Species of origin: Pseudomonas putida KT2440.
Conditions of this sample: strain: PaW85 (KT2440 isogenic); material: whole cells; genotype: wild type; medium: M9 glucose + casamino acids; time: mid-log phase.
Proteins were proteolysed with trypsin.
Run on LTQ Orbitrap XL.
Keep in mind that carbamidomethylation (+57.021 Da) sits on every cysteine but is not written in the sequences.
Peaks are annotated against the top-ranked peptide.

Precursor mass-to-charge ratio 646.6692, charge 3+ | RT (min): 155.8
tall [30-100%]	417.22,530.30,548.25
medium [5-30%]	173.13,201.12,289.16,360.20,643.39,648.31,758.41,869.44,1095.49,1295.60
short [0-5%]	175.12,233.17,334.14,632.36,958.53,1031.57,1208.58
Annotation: 417.22 -> y5, 530.30 -> y6, 648.31 -> b12²⁺, 869.44 -> y17²⁺, 201.12 -> b2, 758.41 -> y8, 173.13 -> a2, 643.39 -> y7, 360.20 -> y4, 1295.60 -> b12, 289.16 -> y3, 958.53 -> y10, 175.12 -> y1
Likeliest peptide: LSPETSHDLSLDLIGAGGR (99%)
Modifications: none
Molecular formula: C82H136N24O30
Error: +0.2 ppm
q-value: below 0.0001
Protein match: Dihydroorotate dehydrogenase (quinone) (pyrD, Q88L40)
Location: 12-30
Precursor neutral mass: 1936.986 Da